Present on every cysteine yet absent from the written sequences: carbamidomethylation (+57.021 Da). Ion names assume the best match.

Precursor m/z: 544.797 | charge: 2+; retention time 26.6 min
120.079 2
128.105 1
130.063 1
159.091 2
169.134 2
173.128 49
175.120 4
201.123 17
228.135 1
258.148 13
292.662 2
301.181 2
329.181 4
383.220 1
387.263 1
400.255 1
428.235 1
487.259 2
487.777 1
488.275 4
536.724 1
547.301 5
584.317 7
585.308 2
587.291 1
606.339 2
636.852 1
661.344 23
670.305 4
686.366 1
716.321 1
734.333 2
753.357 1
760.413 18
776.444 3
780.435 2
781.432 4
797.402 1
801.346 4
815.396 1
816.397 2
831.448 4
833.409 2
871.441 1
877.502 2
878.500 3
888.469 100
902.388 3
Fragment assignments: 173.128 a2, 175.120 y1, 201.123 b2, 228.135 internal GAV, 258.148 b3, 329.181 b4, 547.301 y4, 661.344 y5, 760.413 y6, 797.402 b8-H2O, 831.448 y7, 871.441 y8-NH3, 888.469 y8
Best hit: SIGAVNCIVR
Confidence in the match: firm
Competing matches: -
Modified residues: only the fixed ones
Elemental formula: C45H81N15O14S
Calculated monoisotopic mass: 1087.5808 Da
Explained intensity: 77%
Bonds covered: 6 of 9
Stretches of unproven order: S1-I2, C7-V9

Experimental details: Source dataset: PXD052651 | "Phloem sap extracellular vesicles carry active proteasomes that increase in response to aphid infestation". Sample source (organism): Cucumis melo var. momordica. The study characterises the proteome of extracellular vesicles isolated from melon phloem sap and asks how it changes in response to aphid infestation. Vesicle samples from aphid-infested and non-infested plants were analysed; each run holds two pooled samples, with two runs per condition. Sample details: material: phloem sap extracellular vesicles. The peptides result from digestion with trypsin. Note that the instrument was TripleTOF 5600.